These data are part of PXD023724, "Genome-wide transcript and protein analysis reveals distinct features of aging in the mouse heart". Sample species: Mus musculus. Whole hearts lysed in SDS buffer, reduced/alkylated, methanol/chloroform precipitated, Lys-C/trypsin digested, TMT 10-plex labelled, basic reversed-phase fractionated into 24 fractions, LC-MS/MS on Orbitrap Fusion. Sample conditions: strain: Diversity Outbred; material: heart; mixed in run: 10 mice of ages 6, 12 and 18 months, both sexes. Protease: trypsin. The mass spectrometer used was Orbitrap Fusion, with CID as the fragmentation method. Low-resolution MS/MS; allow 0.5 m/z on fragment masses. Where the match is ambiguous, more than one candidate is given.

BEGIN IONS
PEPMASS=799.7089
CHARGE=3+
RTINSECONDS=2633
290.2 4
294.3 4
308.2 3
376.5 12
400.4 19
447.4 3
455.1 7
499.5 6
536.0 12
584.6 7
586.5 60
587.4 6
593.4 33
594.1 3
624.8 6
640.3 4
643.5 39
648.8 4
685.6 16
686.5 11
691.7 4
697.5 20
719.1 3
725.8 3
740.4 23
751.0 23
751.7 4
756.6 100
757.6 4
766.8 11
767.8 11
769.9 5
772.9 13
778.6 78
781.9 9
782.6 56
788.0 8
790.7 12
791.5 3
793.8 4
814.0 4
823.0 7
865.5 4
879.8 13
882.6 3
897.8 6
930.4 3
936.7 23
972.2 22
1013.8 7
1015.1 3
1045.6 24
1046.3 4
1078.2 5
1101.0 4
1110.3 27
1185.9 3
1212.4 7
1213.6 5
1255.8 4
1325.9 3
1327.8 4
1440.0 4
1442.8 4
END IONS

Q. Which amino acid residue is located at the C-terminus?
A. That is cysteine (C).

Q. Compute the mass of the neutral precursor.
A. 2396.105 Da. Working: subtract the proton mass 1.00728 from the m/z, then multiply by 3.

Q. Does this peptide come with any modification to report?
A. Yes. What should be reported: a TMT 6/10/11-plex tag on the N-terminus, a TMT 6/10/11-plex tag on K1, oxidation on M14 and carbamidomethylation on C16.

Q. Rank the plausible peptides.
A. [+229.1629]-K[+229.1629]PDRDDWESGLNAM[+15.9949]EC[+57.0215] (prob. 99%)

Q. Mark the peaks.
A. 782.6 b3-17; 593.4 b6^2; 1110.3 b15^2; 1045.6 b14^2; 751.0 b8^2; 936.7 b12^2; 740.4 b15^3; 972.2 b13^2; 697.5 b14^3; 400.4 b3^2; 879.8 b11^2; 536.0 b5^2; 823.0 b10^2; 455.1 y3; 1212.4 y10; 1213.6 y10 isotope; 290.2 y2-18; 640.3 y5; 294.3 b1^2; 308.2 y2

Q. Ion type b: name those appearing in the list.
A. b1, b3, b5, b6, b8, b10, b11, b12, b13, b14 and b15.

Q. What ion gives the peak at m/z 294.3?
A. That's b1^2 at m/z 294.3, in other words the first residue (K), charge 2+.

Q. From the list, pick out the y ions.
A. y2, y3, y5 and y10.

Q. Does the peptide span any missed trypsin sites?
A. Missed after R4; count 1.